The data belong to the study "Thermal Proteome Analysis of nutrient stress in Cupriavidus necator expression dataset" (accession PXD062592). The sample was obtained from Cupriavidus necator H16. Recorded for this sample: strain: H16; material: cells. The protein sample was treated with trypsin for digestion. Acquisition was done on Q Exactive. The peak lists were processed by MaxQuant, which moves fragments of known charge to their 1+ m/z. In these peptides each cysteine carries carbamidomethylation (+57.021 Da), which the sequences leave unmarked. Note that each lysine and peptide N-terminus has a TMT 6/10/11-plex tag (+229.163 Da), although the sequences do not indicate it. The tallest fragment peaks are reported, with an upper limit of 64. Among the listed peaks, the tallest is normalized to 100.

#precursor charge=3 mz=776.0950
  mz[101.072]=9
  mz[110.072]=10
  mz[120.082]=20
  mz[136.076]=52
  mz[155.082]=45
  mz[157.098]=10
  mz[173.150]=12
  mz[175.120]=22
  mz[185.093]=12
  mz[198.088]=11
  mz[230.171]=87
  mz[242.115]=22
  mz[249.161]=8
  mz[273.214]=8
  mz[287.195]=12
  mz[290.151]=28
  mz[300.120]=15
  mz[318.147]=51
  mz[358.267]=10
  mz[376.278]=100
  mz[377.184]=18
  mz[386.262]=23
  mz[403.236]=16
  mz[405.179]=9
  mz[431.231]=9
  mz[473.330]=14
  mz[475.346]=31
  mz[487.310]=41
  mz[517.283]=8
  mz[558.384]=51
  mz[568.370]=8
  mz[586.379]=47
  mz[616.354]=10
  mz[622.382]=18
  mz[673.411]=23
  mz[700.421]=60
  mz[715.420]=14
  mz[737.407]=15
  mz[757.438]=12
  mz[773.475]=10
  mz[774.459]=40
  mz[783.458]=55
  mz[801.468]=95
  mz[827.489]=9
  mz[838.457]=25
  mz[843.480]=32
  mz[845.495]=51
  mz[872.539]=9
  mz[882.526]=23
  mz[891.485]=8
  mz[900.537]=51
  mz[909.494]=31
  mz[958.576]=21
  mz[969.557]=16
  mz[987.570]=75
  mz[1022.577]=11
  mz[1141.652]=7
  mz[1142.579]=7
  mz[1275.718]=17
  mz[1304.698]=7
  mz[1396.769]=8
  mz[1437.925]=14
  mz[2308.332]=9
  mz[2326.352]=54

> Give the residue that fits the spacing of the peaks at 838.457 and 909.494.
For a gap of 71.037, the match is alanine (A), with residue mass 71.037.

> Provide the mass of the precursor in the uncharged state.
Subtract 1.00728 from the m/z and multiply the result by 3: 2325.263 Da.

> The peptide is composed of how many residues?
The peptide has 18 residues.

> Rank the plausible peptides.
GVTVNTVSPGYIATDM[Oxidation]VK (high)

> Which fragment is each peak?
Y immonium (136.076), internal PG (155.082), internal SP-CO (157.098), internal SP (185.093), intact tag (230.171), internal SPG (242.115), b1 (287.195), internal PGY (318.147), a2 (358.267), y1 (376.278), b2 (386.262), internal SPGY (405.179), internal PGYI (431.231), y2 (475.346), b3 (487.310), a4 (558.384), b4-H2O (568.370), b4 (586.379), y3 (622.382), y4-CH4SO (673.411), b5 (700.421), y4 (737.407), a6 (773.475), y5-CH4SO (774.459), b6-H2O (783.458), b6 (801.468), y5 (838.457), y6-CH4SO (845.495), a7 (872.539), b7-H2O (882.526), y6-H2O (891.485), b7 (900.537), y6 (909.494), y7-CH4SO (958.576), b8-H2O (969.557), b8 (987.570), y7 (1022.577), b10 (1141.652), y10-CH4SO (1275.718), b11 (1304.698)

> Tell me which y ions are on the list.
y1, y2, y3, y4, y5, y6 and y7.

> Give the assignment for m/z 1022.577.
mz=1022.577; ion=y7; description=the last 7 residues (IATDMVK), charge 1+